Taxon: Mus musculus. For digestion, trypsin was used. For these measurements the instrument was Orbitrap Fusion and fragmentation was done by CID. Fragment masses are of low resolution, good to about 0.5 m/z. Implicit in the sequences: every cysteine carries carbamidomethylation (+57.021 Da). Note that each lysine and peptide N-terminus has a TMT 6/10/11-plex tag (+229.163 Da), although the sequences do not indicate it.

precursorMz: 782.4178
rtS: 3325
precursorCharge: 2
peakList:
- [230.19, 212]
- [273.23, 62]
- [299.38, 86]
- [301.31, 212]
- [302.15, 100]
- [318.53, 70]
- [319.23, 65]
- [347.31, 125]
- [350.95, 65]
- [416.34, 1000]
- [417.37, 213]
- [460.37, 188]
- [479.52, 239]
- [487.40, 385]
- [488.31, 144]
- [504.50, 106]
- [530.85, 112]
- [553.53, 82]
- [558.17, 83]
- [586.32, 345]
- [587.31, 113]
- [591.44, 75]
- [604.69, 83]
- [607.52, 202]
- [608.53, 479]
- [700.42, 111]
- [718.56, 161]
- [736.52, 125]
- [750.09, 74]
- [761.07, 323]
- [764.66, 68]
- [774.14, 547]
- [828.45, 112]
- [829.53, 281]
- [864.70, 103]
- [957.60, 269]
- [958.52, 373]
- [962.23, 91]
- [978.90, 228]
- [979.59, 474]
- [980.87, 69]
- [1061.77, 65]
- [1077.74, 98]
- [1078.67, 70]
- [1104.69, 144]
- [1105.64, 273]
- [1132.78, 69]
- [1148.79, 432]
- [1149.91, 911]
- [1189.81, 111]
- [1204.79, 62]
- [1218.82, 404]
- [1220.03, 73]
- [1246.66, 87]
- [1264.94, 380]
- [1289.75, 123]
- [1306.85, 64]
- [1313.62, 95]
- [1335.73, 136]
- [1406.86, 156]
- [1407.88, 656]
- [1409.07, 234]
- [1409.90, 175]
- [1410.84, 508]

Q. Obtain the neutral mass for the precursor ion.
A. 1562.821 Da, which is the difference m/z − 1.00728 multiplied by 2.

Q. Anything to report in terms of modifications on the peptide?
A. No.

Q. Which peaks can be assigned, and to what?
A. y3 +ATR at 347.31, y4 +L at 460.37, y5 +F at 607.52, y6 +E at 736.52, y7 +Q at 864.70, y9 +VN at 1077.74, y10 +A at 1148.79, b1 +A at 301.31, b2 +D at 416.34, b3 +A at 487.40, b4 +V at 586.32, b5 +N at 700.42, b6 +Q at 828.45, b7 +E at 957.60, b8 +F at 1104.69, y6-H2O at 718.56, y11-NH3 at 1246.66, a1 at 273.23, b2 iso1 at 417.37, b3 iso1 at 488.31, b4 iso1 at 587.31, y9 iso1 at 1078.67

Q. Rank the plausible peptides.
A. ADAVNQEFLATR
Confidence: 0.99

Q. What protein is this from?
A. Desmin (Des, P31001), residues 93 to 104.

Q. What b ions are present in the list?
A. b1, b2, b3, b4, b5, b6, b7 and b8.

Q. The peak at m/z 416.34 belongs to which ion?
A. The ion b2 gives the peak at m/z 416.34; it corresponds to the first 2 residues (AD), charge 1+.

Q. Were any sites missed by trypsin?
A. None present.